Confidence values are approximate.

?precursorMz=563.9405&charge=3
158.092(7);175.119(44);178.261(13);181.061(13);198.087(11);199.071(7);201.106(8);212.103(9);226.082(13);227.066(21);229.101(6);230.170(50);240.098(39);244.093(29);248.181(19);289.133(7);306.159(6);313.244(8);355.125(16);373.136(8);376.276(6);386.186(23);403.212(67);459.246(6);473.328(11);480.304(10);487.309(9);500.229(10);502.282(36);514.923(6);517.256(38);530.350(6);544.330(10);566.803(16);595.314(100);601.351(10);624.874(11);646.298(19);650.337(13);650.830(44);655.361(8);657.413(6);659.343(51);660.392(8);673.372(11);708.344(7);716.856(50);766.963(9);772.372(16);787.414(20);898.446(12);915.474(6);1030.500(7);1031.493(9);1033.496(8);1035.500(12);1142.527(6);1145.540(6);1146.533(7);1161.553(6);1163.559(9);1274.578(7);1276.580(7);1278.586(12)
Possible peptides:
1) [+42.0106]-SQDQGEK[+229.1629]ENPMR: 0.99
PTMs: acetylation on the N-terminus and a TMT 6/10/11-plex tag on K7; Calculated mass: 1688.7991 Da; Cleavages seen: 10 of 11; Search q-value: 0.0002; Observed mass: 1688.800 Da
Labelled peaks: y1-NH3 158.092 | y1 175.119 | int(PM-CO) 201.106 | int(NP) 212.103 | int(PM) 229.101 | cleaved tag 230.170 | b2-H2O 240.098 | int(QD) 244.093 | y2-NH3 289.133 | y2 306.159 | b3-H2O 355.125 | b3 373.136 | y3-NH3 386.186 | y3 403.212 | int(EK[+229.1629]) 487.309 | y4-NH3 500.229 | y6++ 502.282 | y4 517.256 | int(GEK[+229.1629]) 544.330 | y7++ 566.803 | y8++ 595.314 | int(K[+229.1629]EN) 601.351 | y5 646.298 | y9-H2O++ 650.337 | y9-NH3++ 650.830 | y9++ 659.343 | int(GEK[+229.1629]E) 673.372 | y10-NH3++ 708.344 | y10++ 716.856 | y11-NH3++ 772.372

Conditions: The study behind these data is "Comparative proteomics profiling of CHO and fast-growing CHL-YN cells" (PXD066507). In terms of species, the sample is from Cricetulus griseus. Recorded for this sample: tmt channels: CHO-K1-IgG cells, CHL-YN-IgG cells, lung tissue (triplicates); fraction: 12. Protein cleavage by trypsin. Tandem mass spectra were obtained on Orbitrap Fusion Lumos by means of HCD fragmentation.